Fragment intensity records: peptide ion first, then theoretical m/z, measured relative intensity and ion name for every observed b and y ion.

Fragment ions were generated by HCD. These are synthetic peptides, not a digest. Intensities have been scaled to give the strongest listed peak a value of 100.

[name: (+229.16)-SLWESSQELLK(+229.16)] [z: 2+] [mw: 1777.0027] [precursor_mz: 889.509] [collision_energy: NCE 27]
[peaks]
> 317.202 Th, 25 (b1)
> 376.276 Th, 100 (y1)
> 430.286 Th, 50 (b2)
> 489.360 Th, 50 (y2)
> 602.444 Th, 25 (y3)
> 616.366 Th, 25 (b3)
> 745.408 Th, 50 (b4)
> 1033.609 Th, 50 (y7)
> 1162.652 Th, 25 (y8)
> 1176.573 Th, 25 (b8)
END

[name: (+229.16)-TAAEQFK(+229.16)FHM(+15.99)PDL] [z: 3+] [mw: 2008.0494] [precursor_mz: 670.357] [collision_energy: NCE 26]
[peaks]
> 344.182 Th, 88 (y3)
> 491.217 Th, 35 (y4)
> 602.335 Th, 6 (b4)
> 617.863 Th, 41 (b7^2)
> 628.276 Th, 12 (y5)
> 640.339 Th, 6 (y8^2)
> 691.398 Th, 47 (b8^2)
> 759.927 Th, 88 (b9^2)
> 775.344 Th, 6 (y6)
> 833.445 Th, 100 (b10^2)
END

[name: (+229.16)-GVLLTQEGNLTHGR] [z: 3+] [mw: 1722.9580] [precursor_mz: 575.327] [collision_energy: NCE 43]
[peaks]
> 175.119 Th, 8 (y1)
> 185.103 Th, 3 (y3^2)
> 232.140 Th, 13 (y2)
> 235.627 Th, 1 (y4^2)
> 287.192 Th, 11 (b1)
> 369.199 Th, 15 (y3)
> 386.260 Th, 59 (b2)
> 470.247 Th, 19 (y4)
> 499.344 Th, 100 (b3)
> 583.331 Th, 8 (y5)
> 612.428 Th, 39 (b4)
> 697.374 Th, 5 (y6)
> 713.476 Th, 9 (b5)
> 754.395 Th, 21 (y7)
> 841.534 Th, 3 (b6)
> 883.438 Th, 12 (y8)
> 1011.497 Th, 4 (y9)
> 1112.544 Th, 2 (y10)
END

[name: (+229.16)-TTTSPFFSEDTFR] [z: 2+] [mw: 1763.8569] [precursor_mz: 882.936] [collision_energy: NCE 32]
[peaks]
> 175.119 Th, 38 (y1)
> 322.187 Th, 9 (y2)
> 331.218 Th, 39 (b1)
> 423.235 Th, 100 (y3)
> 432.266 Th, 25 (b2)
> 533.313 Th, 31 (b3)
> 538.262 Th, 24 (y4)
> 620.345 Th, 58 (b4)
> 667.305 Th, 3 (y5)
> 754.337 Th, 9 (y6)
> 864.466 Th, 29 (b6)
> 901.405 Th, 7 (y7)
> 1011.535 Th, 17 (b7)
> 1048.473 Th, 4 (y8)
> 1098.567 Th, 8 (b8)
> 1145.526 Th, 38 (y9)
> 1227.609 Th, 9 (b9)
> 1232.558 Th, 16 (y10)
> 1333.606 Th, 14 (y11)
> 1342.636 Th, 31 (b10)
> 1434.654 Th, 21 (y12)
> 1443.684 Th, 5 (b11)
> 1590.753 Th, 7 (b12)
END

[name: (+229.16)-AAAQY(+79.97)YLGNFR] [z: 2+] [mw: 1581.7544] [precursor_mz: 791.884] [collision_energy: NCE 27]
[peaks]
> 175.119 Th, 58 (y1)
> 301.207 Th, 100 (b1)
> 322.187 Th, 35 (y2)
> 372.244 Th, 100 (b2)
> 436.230 Th, 21 (y3)
> 443.282 Th, 43 (b3)
> 493.252 Th, 54 (y4)
> 571.340 Th, 26 (b4)
> 606.336 Th, 23 (y5)
> 769.399 Th, 30 (y6)
> 814.370 Th, 28 (b5)
> 977.433 Th, 35 (b6)
> 1012.429 Th, 17 (y7)
> 1090.517 Th, 54 (b7)
> 1140.487 Th, 15 (y8)
> 1147.539 Th, 16 (b8)
> 1211.525 Th, 59 (y9)
> 1261.582 Th, 33 (b9)
> 1282.562 Th, 56 (y10)
> 1408.650 Th, 27 (b10)
END

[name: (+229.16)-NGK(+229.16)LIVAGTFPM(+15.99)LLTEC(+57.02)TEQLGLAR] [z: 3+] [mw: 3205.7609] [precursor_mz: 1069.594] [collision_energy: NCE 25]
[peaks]
> 175.119 Th, 11 (y1)
> 246.156 Th, 5 (y2)
> 416.262 Th, 10 (y4)
> 492.834 Th, 5 (b5^2)
> 529.346 Th, 4 (y5)
> 542.368 Th, 14 (b6^2)
> 577.887 Th, 15 (b7^2)
> 606.397 Th, 5 (b8^2)
> 656.921 Th, 21 (b9^2)
> 730.456 Th, 100 (b10^2)
> 852.500 Th, 12 (b12^2)
> 874.440 Th, 59 (y15^2)
> 887.495 Th, 7 (y8)
> 909.042 Th, 24 (b13^2)
> 947.974 Th, 15 (y16^2)
> 965.584 Th, 44 (b14^2)
> 998.498 Th, 6 (y17^2)
> 1016.107 Th, 23 (b15^2)
> 1080.629 Th, 16 (b16^2)
> 1083.729 Th, 5 (b6)
> 1154.766 Th, 5 (b7)
> 1160.644 Th, 7 (b17^2)
> 1176.568 Th, 16 (y10)
> 1275.689 Th, 14 (b19^2)
> 1277.615 Th, 35 (y11)
> 1390.699 Th, 13 (y12)
> 1459.904 Th, 24 (b10)
> 1481.313 Th, 6 (b23^2)
> 1516.832 Th, 8 (b24^2)
> 1747.872 Th, 16 (y15)
END

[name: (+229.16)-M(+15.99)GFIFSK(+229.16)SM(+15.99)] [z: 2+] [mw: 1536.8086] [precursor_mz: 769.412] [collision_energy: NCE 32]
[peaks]
> 166.053 Th, 17 (y1)
> 253.085 Th, 4 (y2)
> 377.206 Th, 74 (b1)
> 434.227 Th, 21 (b2)
> 581.295 Th, 62 (b3)
> 610.343 Th, 41 (y3)
> 643.373 Th, 77 (b7^2)
> 686.889 Th, 100 (b8^2)
> 694.380 Th, 77 (b4)
> 697.375 Th, 54 (y4)
> 841.448 Th, 37 (b5)
> 844.444 Th, 74 (y5)
> 928.480 Th, 21 (b6)
> 957.528 Th, 30 (y6)
> 1104.596 Th, 15 (y7)
> 1161.618 Th, 63 (y8)
END

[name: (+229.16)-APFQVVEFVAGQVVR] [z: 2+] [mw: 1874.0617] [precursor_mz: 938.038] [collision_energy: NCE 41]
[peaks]
> 175.119 Th, 36 (y1)
> 274.187 Th, 5 (y2)
> 301.207 Th, 100 (b1)
> 373.256 Th, 5 (y3)
> 398.260 Th, 8 (b2)
> 501.314 Th, 4 (y4)
> 545.328 Th, 13 (b3)
> 558.336 Th, 10 (y5)
> 629.373 Th, 13 (y6)
> 673.387 Th, 35 (b4)
> 728.441 Th, 11 (y7)
> 772.456 Th, 21 (b5)
> 871.524 Th, 9 (b6)
> 875.510 Th, 26 (y8)
> 1000.567 Th, 15 (b7)
> 1004.552 Th, 16 (y9)
> 1103.621 Th, 23 (y10)
> 1147.635 Th, 5 (b8)
> 1202.689 Th, 14 (y11)
> 1246.703 Th, 2 (b9)
> 1317.740 Th, 1 (b10)
> 1330.748 Th, 6 (y12)
> 1477.816 Th, 3 (y13)
> 1574.869 Th, 13 (y14)
END

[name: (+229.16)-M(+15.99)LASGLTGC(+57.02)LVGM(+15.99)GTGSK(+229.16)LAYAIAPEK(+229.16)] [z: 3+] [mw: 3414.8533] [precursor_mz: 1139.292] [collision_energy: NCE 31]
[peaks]
> 376.276 Th, 45 (y1)
> 377.206 Th, 16 (b1)
> 490.290 Th, 6 (b2)
> 561.327 Th, 16 (b3)
> 602.371 Th, 100 (y3)
> 648.359 Th, 10 (b4)
> 673.408 Th, 68 (y4)
> 781.490 Th, 10 (y10^2)
> 786.492 Th, 23 (y5)
> 818.464 Th, 13 (b6)
> 825.006 Th, 6 (y11^2)
> 857.529 Th, 26 (y6)
> 919.512 Th, 13 (b7)
> 932.551 Th, 19 (y14^2)
> 1020.593 Th, 26 (y7)
> 1034.579 Th, 39 (y16^2)
> 1091.630 Th, 29 (y8)
> 1106.581 Th, 48 (b18^2)
> 1163.123 Th, 13 (b19^2)
> 1198.641 Th, 19 (b20^2)
> 1204.714 Th, 19 (y9)
> 1249.182 Th, 23 (y20^2)
> 1249.648 Th, 23 (b10)
> 1280.173 Th, 19 (b21^2)
> 1299.705 Th, 19 (y21^2)
> 1315.691 Th, 19 (b22^2)
> 1348.717 Th, 16 (b11)
> 1372.234 Th, 23 (b23^2)
> 1384.758 Th, 10 (y23^2)
> 1407.752 Th, 35 (b24^2)
> 1428.274 Th, 10 (y24^2)
> 1520.800 Th, 13 (b26^2)
END

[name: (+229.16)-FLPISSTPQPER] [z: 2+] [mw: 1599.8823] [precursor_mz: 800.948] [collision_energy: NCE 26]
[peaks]
> 175.119 Th, 19 (y1)
> 377.239 Th, 54 (b1)
> 401.214 Th, 7 (y3)
> 490.323 Th, 100 (b2)
> 556.291 Th, 2 (y10^2)
> 587.375 Th, 2 (b3)
> 612.833 Th, 4 (y11^2)
> 626.326 Th, 9 (y5)
> 700.460 Th, 8 (b4)
> 727.373 Th, 3 (y6)
> 787.492 Th, 5 (b5)
> 814.405 Th, 4 (y7)
> 874.524 Th, 4 (b6)
> 901.437 Th, 10 (y8)
> 975.571 Th, 13 (b7)
> 1014.521 Th, 3 (y9)
> 1111.574 Th, 82 (y10)
> 1200.683 Th, 10 (b9)
> 1224.658 Th, 19 (y11)
> 1426.778 Th, 6 (b11)
END

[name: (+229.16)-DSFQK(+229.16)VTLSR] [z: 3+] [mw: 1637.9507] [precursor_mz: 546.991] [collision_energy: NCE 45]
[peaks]
> 175.119 Th, 100 (y1)
> 262.151 Th, 18 (y2)
> 345.197 Th, 56 (b1)
> 375.235 Th, 11 (y3)
> 432.229 Th, 53 (b2)
> 466.808 Th, 4 (y6^2)
> 476.283 Th, 26 (y4)
> 530.837 Th, 5 (y7^2)
> 532.811 Th, 91 (b5^2)
> 575.351 Th, 23 (y5)
> 579.298 Th, 48 (b3)
> 582.345 Th, 27 (b6^2)
> 604.372 Th, 5 (y8^2)
> 632.869 Th, 20 (b7^2)
> 647.888 Th, 28 (y9^2)
> 707.356 Th, 51 (b4)
> 732.927 Th, 15 (b9^2)
> 932.609 Th, 3 (y6)
> 1060.668 Th, 2 (y7)
END

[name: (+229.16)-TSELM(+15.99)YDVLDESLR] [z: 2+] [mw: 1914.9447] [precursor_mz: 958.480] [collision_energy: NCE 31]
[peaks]
> 175.119 Th, 27 (y1)
> 288.203 Th, 3 (y2)
> 331.218 Th, 26 (b1)
> 375.235 Th, 24 (y3)
> 418.250 Th, 13 (b2)
> 504.278 Th, 100 (y4)
> 547.292 Th, 38 (b3)
> 619.305 Th, 9 (y5)
> 660.377 Th, 24 (b4)
> 732.389 Th, 9 (y6)
> 807.412 Th, 13 (b5)
> 831.457 Th, 66 (y7)
> 946.484 Th, 11 (y8)
> 970.475 Th, 7 (b6)
> 1085.502 Th, 34 (b7)
> 1109.547 Th, 19 (y9)
> 1184.571 Th, 10 (b8)
> 1256.583 Th, 6 (y10)
> 1297.655 Th, 3 (b9)
> 1369.667 Th, 8 (y11)
> 1412.682 Th, 24 (b10)
> 1498.709 Th, 2 (y12)
> 1541.724 Th, 7 (b11)
> 1585.741 Th, 8 (y13)
END

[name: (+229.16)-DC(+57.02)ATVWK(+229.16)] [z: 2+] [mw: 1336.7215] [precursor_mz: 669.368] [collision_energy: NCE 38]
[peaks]
> 345.197 Th, 100 (b1)
> 376.276 Th, 28 (y1)
> 505.228 Th, 9 (b2)
> 562.355 Th, 34 (y2)
> 576.265 Th, 7 (b3)
> 661.423 Th, 10 (y3)
> 677.313 Th, 16 (b4)
> 762.471 Th, 7 (y4)
> 776.381 Th, 15 (b5)
> 833.508 Th, 5 (y5)
> 962.460 Th, 5 (b6)
> 993.539 Th, 30 (y6)
END

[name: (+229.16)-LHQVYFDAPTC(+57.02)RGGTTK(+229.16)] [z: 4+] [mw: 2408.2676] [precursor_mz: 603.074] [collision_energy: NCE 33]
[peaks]
> 240.660 Th, 12 (b2^2)
> 304.690 Th, 100 (b3^2)
> 343.254 Th, 29 (b1)
> 354.224 Th, 25 (b4^2)
> 376.276 Th, 19 (y1)
> 402.887 Th, 3 (y9^3)
> 435.755 Th, 4 (b5^2)
> 477.323 Th, 5 (y2)
> 480.313 Th, 75 (b2)
> 504.777 Th, 3 (y7^2)
> 555.300 Th, 8 (y8^2)
> 566.803 Th, 4 (b7^2)
> 603.827 Th, 79 (y9^2)
> 608.372 Th, 32 (b3)
> 635.393 Th, 4 (y4)
> 639.345 Th, 67 (y10^2)
> 692.414 Th, 14 (y5)
> 696.859 Th, 24 (y11^2)
> 701.372 Th, 1 (b10^2)
> 707.440 Th, 11 (b4)
> 770.393 Th, 23 (y12^2)
> 851.925 Th, 21 (y13^2)
> 870.503 Th, 4 (b5)
> 901.459 Th, 5 (y14^2)
> 1206.646 Th, 2 (y9)
END